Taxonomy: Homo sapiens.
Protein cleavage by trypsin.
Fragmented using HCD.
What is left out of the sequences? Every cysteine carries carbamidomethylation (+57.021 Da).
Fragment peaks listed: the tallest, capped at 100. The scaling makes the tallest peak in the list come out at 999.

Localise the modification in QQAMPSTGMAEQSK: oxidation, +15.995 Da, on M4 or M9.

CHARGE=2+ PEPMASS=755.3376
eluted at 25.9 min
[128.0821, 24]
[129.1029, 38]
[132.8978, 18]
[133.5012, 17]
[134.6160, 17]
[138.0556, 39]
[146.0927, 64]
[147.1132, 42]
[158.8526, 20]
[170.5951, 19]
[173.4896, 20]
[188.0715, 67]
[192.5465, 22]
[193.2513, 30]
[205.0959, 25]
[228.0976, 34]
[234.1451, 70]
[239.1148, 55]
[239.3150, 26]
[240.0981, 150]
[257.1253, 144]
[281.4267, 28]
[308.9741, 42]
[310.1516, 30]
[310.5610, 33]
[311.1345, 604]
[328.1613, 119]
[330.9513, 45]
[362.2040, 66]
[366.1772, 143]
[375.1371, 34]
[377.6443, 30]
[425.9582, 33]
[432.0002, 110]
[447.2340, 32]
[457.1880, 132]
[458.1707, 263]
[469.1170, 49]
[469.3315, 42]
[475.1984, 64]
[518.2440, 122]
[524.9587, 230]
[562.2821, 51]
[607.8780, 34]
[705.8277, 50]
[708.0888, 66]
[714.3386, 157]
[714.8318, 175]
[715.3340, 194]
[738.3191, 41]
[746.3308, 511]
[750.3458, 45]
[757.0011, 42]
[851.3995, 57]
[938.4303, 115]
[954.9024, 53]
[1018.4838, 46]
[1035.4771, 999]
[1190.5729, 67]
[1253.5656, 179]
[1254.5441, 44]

Modification site M4, peptide QQAM[+15.9949]PSTGMAEQSK. y10 2+ at 518.2440, y9 at 938.4303 and y10 at 1035.4771 can be explained by M4 but not by M9.

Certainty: confident, 99%
Ions assigned:
| m/z | ion |
|---|---|
| 129.1029 | y1-H2O |
| 147.1132 | y1 |
| 234.1451 | y2 |
| 239.1148 | b2-H2O |
| 240.0981 | b2-NH3 |
| 257.1253 | b2 |
| 310.1516 | b3-H2O |
| 311.1345 | b3-NH3 |
| 328.1613 | b3 |
| 362.2040 | y3 |
| 457.1880 | b4-H2O |
| 458.1707 | b4-NH3 |
| 475.1984 | b4 |
| 518.2440 | y10 2+ |
| 562.2821 | y5 |
| 746.3308 | prec-H2O 2+ |
| 750.3458 | y7 |
| 851.3995 | y8 |
| 938.4303 | y9 |
| 1035.4771 | y10 |
| 1253.5656 | y12 |